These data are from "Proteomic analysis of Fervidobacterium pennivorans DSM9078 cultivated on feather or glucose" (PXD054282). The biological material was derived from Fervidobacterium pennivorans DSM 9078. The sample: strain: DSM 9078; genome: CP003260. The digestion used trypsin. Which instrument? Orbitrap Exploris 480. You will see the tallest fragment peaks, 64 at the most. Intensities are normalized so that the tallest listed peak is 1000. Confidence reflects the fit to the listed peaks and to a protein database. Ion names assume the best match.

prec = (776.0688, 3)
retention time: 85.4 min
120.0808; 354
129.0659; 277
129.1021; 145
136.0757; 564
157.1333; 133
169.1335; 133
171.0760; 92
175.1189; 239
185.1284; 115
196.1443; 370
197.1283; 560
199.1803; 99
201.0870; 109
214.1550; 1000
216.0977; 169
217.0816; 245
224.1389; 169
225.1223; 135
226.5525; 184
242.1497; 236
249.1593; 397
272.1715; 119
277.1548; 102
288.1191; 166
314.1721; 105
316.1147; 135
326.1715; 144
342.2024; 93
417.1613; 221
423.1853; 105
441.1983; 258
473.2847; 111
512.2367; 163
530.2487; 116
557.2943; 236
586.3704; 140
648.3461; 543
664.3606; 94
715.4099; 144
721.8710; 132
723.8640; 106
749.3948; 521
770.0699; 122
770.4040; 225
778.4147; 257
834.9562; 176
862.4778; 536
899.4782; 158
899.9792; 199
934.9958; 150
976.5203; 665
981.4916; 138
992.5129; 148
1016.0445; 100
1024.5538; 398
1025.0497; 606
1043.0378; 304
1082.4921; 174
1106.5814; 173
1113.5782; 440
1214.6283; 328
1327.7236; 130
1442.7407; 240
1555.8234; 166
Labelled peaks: [(136.0757, "imm Y"), (175.1189, "y1"), (201.0870, "internal AE"), (214.1550, "a2"), (217.0816, "internal TD"), (224.1389, "b2-H2O"), (225.1223, "b2-NH3"), (242.1497, "b2"), (288.1191, "internal TDA"), (314.1721, "internal AEI"), (316.1147, "internal DAE"), (326.1715, "b3-NH3"), (342.2024, "internal IID"), (417.1613, "internal TDAE"), (441.1983, "b4-NH3"), (512.2367, "b5-NH3"), (557.2943, "y9 2+"), (648.3461, "y5"), (664.3606, "y11 2+"), (721.8710, "y12 2+"), (723.8640, "b13-H2O 2+"), (749.3948, "y6"), (770.0699, "precursor-H2O 3+"), (770.4040, "precursor-NH3 3+"), (778.4147, "y13 2+"), (834.9562, "y14 2+"), (862.4778, "y7"), (899.4782, "y15 2+"), (899.9792, "y15 2+ iso1"), (934.9958, "y16 2+"), (976.5203, "y8"), (981.4916, "b9-H2O"), (992.5129, "y17 2+"), (1043.0378, "y18 2+"), (1113.5782, "y9"), (1214.6283, "y10"), (1442.7407, "y12"), (1555.8234, "y13")]
Candidates, best first: {"QITDAEIIDLTHNITPYNVR": "almost certain"}
Chemical formula: C102H164N28O34
Calculated mass: 2325.1965 Da
Precursor error: -5.1 ppm
Share of listed intensity explained: 64%
Backbone bonds with an ion: 15 of 19
From protein: Adenosyl-chloride synthase (Ferpe_0318, H9UAB6)
Organism: Fervidobacterium pennivorans
Residues whose order the peaks leave open: Q1-I2, P16-V19